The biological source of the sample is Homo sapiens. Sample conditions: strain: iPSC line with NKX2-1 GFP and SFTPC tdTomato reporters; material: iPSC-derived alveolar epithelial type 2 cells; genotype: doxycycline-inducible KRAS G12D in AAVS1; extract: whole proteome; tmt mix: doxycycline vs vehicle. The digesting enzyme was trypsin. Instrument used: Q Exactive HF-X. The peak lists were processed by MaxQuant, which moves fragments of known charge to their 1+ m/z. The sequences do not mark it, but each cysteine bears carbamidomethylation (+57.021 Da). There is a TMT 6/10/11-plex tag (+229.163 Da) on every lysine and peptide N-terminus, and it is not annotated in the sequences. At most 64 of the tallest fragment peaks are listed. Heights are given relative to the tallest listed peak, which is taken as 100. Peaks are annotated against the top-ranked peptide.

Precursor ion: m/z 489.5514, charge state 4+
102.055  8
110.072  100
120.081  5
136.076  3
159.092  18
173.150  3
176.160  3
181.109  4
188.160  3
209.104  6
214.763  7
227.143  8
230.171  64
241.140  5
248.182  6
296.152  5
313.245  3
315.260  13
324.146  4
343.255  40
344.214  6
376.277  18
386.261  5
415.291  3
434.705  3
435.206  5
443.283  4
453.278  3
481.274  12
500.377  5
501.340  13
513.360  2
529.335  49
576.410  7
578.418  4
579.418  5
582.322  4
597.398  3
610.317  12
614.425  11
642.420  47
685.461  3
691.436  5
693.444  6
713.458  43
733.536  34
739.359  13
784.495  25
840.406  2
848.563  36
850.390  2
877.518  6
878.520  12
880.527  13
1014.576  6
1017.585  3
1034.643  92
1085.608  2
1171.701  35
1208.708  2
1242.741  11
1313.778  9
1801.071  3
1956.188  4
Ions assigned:
376.277 → y1+ +K
733.536 → y2+ +K
848.563 → y3+ +D
1034.643 → y4+ +W
1171.701 → y5+ +H
1242.741 → y6+ +A
1313.778 → y7+ +A
343.255 → b1+ +I
529.335 → b2+ +W
642.420 → b3+ +L
713.458 → b4+ +A
784.495 → b5+ +A
315.260 → a1+
501.340 → a2+
614.425 → a3+
685.461 → a4+
181.109 → AH-CO internal
209.104 → AH internal
296.152 → HW-CO internal
324.146 → HW internal
110.072 → imm(H)
159.092 → imm(W)
230.171 → cleaved tag
Rank 1: IWLAAHWDKK
Confidence: 99%
Matched intensity: 76% | Backbone bonds with an ion: 9 of 9 | Taxon: Homo sapiens | Stretches of unproven order: none